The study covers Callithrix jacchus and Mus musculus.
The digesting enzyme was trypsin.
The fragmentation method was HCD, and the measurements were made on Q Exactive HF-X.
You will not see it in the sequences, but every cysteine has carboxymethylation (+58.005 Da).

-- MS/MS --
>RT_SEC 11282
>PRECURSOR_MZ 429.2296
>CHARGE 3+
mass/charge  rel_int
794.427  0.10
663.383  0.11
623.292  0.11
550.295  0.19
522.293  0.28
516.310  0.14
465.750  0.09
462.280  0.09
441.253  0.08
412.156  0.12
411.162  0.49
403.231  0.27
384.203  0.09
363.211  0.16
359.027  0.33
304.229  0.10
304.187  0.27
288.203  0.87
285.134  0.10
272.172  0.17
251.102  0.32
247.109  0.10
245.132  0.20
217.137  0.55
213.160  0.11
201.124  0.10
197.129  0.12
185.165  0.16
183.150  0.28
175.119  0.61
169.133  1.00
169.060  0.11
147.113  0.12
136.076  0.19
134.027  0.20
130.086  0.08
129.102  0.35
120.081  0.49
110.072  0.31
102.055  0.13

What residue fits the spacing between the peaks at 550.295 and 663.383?
The residue mass of leucine or isoleucine (L/I) is 113.084, which matches the gap of 113.088.

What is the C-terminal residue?
It is arginine (R).

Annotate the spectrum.
175.119: y1
288.203: y2
403.231: y3
550.295: y4
663.383: y5
623.292: b5
120.081: imm. F
136.076: imm. Y

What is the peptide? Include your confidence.
KGYICIFDIR (confidence 90%)